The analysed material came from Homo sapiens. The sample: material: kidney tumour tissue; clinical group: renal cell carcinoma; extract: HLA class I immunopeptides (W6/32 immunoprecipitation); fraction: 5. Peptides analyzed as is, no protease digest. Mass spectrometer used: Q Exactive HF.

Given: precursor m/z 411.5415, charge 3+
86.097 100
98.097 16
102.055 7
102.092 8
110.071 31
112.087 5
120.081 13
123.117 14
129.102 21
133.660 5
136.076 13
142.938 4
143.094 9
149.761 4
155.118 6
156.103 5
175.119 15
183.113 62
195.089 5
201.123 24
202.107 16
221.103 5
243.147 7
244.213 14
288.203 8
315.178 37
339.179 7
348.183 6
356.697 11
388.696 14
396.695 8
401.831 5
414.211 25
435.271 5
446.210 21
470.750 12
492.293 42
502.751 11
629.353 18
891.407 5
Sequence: EVLDM[Oxidation]HGFLR, 99%
Mods: oxidation on M5
Molecular formula: C54H85N15O16S
Error: +0.6 ppm
Matched intensity: 63%
Bond coverage: 8 of 9
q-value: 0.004
Protein: Protein PML (PML, P29590)
Position in protein: 344-353
Observed mass: 1231.603 Da
Labelled peaks:
* 175.12 = y_1
* 288.20 = y_2
* 435.27 = y_3
* 492.29 = y_4
* 629.35 = y_5
* 315.18 = y_5^2
* 388.70 = y_6^2
* 891.41 = y_7
* 446.21 = y_7^2
* 502.75 = y_8^2
* 356.70 = y_6-CH4SO^2
* 414.21 = y_7-CH4SO^2
* 470.75 = y_8-CH4SO^2
* 102.06 = a_1
* 201.12 = a_2
* 195.09 = int(HG)
* 86.10 = L/I immonium
* 110.07 = H immonium
* 112.09 = R-NH3 immonium
* 120.08 = F immonium